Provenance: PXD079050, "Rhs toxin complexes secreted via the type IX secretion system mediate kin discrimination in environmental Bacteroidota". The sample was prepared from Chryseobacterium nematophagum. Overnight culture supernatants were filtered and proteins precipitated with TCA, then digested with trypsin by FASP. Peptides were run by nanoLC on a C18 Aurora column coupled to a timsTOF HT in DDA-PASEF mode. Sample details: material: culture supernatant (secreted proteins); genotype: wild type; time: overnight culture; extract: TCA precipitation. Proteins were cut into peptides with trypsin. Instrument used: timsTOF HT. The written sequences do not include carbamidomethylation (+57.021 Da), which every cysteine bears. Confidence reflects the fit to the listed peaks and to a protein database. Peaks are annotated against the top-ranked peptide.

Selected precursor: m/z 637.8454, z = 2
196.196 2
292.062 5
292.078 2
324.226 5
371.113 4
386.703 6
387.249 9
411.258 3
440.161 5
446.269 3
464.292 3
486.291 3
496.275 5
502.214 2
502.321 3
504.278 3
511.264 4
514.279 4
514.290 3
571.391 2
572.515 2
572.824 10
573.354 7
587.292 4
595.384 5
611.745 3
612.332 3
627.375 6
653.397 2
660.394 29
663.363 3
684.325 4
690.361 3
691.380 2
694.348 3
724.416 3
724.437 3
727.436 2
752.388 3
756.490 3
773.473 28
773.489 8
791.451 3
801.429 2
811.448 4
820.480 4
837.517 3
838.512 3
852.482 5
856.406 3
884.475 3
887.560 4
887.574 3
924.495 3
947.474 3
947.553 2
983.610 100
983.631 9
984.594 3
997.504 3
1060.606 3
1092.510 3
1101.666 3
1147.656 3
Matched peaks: y4 502.321, y5 573.354, y6 660.394, y7 773.473, y9 983.610, b2 292.078, b4 502.214, b6-H2O 684.325, int(PII) 324.226, int(PIIS) 411.258
Peptide candidates: {"MCPIISALELK": 0.99}
PTMs: only the fixed ones
Elemental formula: C56H99N13O16S2
Matched intensity: 48%
Bond coverage: 5 of 10
Precursor neutral mass: 1273.676 Da
Order not shown by the fragments: M1-C2, P3-I4, L8-K11